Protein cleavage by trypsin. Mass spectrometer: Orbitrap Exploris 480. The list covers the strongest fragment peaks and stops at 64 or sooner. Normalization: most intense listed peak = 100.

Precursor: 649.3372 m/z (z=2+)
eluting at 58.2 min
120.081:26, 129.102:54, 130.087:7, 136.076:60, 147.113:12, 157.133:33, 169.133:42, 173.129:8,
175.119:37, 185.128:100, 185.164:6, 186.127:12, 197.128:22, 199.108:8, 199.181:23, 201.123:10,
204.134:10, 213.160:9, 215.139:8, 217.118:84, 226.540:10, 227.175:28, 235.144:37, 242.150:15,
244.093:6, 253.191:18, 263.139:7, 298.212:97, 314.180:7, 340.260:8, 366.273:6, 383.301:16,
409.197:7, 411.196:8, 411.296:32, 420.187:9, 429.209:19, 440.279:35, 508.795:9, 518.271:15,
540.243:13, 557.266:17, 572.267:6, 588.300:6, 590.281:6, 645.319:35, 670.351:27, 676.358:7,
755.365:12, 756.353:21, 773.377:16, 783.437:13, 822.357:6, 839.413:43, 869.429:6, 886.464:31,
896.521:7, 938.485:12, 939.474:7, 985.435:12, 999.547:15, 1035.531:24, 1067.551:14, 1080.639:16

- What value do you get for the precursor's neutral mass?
  With 1.00728 as the proton mass, (m/z − 1.00728) × 2 = 1296.660 Da.

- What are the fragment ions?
  y1 +K	147.113
y2 +G	204.134
y6	676.358
y7 +Y	839.413
y8 +V	938.485
y9 +P	1035.531
y9++	518.271
b2 +YV	263.139
y1-H2O	129.102
y1-NH3	130.087
a2	235.144
immonium Y	136.076

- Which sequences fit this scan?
  YVPVYETIEGK
Probability correct: 99%
Could also be: nothing close